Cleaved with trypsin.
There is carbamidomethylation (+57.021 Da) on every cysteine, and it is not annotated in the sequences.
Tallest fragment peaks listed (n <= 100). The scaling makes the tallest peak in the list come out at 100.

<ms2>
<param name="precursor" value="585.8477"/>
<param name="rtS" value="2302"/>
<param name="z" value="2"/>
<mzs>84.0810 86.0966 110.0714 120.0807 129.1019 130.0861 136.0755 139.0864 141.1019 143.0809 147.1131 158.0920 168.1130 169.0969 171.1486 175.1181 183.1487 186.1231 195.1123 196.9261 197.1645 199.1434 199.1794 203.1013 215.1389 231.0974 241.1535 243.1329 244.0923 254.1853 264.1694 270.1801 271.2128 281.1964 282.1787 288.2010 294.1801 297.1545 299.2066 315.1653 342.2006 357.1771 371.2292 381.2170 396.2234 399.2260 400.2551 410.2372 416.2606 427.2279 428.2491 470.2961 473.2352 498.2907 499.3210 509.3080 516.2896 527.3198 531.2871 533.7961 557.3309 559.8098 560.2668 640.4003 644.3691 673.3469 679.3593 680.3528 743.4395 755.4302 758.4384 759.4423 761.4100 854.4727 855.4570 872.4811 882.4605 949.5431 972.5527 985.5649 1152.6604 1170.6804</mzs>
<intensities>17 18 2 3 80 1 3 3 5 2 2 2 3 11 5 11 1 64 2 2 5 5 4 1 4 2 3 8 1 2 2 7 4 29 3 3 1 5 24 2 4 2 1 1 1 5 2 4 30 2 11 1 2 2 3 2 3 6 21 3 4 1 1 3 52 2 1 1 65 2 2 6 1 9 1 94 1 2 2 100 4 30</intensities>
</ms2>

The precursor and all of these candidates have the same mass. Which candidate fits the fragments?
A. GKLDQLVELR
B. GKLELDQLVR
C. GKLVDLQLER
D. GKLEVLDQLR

Candidate D: GKLEVLDQLR. Matched b and y ion counts: 7 for A, 8 for B, 6 for C and 15 for D.

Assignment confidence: 0.99
Fragment ions:
- 175.12: y1
- 288.20: y2
- 416.26: y3
- 531.29: y4
- 644.37: y5
- 743.44: y6
- 872.48: y7
- 985.56: y8
- 557.33: y9^2
- 186.12: b2
- 299.21: b3
- 428.25: b4
- 527.32: b5
- 640.40: b6
- 755.43: b7
- 158.09: y1-17
- 854.47: y7-18
- 855.46: y7-17
- 168.11: b2-18
- 169.10: b2-17
- 281.20: b3-18
- 282.18: b3-17
- 410.24: b4-18
- 509.31: b5-18
- 271.21: a3
- 400.26: a4
- 499.32: a5
- 1170.68: parent
- 215.14: internal LE-28
- 243.13: internal LE
- 244.09: internal DQ
- 342.20: internal LEV
- 357.18: internal LDQ
- 371.23: internal KLE
- 470.30: internal KLEV
- 84.08: imm. K-17
- 86.10: imm. L/I
Probably mixed in: AAELIISPDNK (2+, m/z 585.82): b2 143.08, y1 147.11, y4 473.24, b5 498.29, y5 560.27, y6 673.35